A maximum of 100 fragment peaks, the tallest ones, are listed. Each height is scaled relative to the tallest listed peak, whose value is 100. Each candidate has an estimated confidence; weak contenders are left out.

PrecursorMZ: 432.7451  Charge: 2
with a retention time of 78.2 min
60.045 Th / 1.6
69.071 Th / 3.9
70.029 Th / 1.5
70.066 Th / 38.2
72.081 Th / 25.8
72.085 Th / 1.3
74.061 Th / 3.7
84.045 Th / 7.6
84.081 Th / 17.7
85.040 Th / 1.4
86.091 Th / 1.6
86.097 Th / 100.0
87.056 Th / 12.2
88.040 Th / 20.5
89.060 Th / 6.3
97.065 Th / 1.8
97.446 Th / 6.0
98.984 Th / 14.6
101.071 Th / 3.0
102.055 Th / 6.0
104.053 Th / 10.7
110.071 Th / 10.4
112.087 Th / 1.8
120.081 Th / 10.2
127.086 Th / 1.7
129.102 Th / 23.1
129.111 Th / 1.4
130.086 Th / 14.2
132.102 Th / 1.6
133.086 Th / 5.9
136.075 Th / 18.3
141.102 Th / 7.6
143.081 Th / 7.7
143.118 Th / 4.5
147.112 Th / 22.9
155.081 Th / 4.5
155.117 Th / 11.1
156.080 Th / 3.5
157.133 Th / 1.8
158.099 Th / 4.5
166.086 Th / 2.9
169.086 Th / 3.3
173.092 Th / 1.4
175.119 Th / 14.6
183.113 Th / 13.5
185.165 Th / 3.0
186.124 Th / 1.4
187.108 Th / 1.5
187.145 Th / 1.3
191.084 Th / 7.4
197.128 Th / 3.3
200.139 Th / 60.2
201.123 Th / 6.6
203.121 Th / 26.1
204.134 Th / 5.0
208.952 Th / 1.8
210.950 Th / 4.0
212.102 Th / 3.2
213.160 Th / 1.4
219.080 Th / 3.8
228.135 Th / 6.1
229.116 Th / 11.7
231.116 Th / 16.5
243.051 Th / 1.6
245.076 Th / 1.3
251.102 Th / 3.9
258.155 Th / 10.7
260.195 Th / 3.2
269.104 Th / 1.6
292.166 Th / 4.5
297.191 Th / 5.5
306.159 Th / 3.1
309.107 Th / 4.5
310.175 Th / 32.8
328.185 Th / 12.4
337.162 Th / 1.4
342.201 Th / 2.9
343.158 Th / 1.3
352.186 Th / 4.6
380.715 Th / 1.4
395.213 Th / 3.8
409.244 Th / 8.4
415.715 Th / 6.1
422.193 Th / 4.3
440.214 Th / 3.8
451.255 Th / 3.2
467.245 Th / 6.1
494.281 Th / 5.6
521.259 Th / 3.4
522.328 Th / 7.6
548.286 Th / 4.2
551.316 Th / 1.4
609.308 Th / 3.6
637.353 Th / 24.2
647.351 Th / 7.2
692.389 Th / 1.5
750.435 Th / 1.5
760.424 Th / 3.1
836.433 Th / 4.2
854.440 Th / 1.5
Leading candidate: NIDLVYK (very strong, 99%)
Modified residues: none
Molecular formula: C40H65N9O12
Intensity explained: 49%
Bonds covered: 6 of 6
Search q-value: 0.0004
Protein's organism: Mus musculus
Neutral mass: 863.476 Da
Residues the ladder does not order: none
Peak assignments: immonium V at 72.081; immonium K-17 at 84.081; immonium L/I at 86.097; a1 at 87.056; immonium D at 88.040; y1-18 at 129.102; y1-17 at 130.086; immonium Y at 136.075; y1 at 147.112; a2 at 200.139; b2 at 228.135; y2-18 at 292.166; y2 at 310.175; int DLV at 328.185; int IDL at 342.201; b3 at 343.158; y3 at 409.244; y4 at 522.328; y5 at 637.353; y6 at 750.435

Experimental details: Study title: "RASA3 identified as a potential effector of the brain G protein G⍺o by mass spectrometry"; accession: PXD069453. The sample was sourced from Mus musculus. Proteins were proteolysed with trypsin. The peptide ions were fragmented by HCD; the mass spectrometer was Q Exactive Plus.